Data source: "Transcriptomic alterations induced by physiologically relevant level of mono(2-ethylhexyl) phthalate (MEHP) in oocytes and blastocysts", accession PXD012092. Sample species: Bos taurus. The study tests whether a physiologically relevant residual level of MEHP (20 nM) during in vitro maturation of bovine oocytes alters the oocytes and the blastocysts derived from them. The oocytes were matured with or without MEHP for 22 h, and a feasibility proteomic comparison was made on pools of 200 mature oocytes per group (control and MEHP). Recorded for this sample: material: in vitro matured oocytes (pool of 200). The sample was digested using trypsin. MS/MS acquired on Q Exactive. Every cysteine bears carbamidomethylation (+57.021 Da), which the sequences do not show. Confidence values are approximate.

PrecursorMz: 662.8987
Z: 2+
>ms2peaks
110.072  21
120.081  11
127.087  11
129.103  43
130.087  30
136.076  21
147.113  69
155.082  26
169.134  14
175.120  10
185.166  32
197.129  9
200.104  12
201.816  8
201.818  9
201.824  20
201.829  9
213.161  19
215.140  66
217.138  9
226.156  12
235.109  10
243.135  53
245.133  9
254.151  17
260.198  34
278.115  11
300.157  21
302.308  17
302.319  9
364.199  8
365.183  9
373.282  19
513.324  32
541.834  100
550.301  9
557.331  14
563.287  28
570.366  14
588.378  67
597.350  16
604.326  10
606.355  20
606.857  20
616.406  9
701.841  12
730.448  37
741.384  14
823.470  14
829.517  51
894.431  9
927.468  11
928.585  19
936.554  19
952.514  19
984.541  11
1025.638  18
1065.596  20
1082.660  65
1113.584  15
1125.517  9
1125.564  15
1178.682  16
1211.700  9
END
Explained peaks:
147.113 → y1 +K
260.198 → y2 +L
373.282 → y3 +I
616.406 → y5 +KD
730.448 → y6 +N
829.517 → y7 +V
928.585 → y8 +V
1025.638 → y9 +P
513.324 → y9²⁺
1082.660 → y10 +G
541.834 → y10²⁺
1211.700 → y11 +E
606.355 → y11²⁺
243.135 → b2 +LE
300.157 → b3 +G
952.514 → b9
1065.596 → b10 +I
1178.682 → b11 +L
129.103 → y1-H2O
130.087 → y1-NH3
597.350 → y11-H2O²⁺
215.140 → a2
127.087 → internal-GP-CO
155.082 → internal-GP
169.134 → internal-PV-CO
197.129 → internal-PV
254.151 → internal-GPV
606.857 → y11²⁺ iso1
Sequence: LEGPVVNKDILK
Assignment confidence: 99%
Not ruled out: none
Chemical formula: C60H105N15O18 | Calculated monoisotopic mass: 1323.7762 Da | Error: +5.0 ppm | Matched intensity: 62% | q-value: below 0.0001 | Organism: Bos taurus | Order taken from the database: K8-D9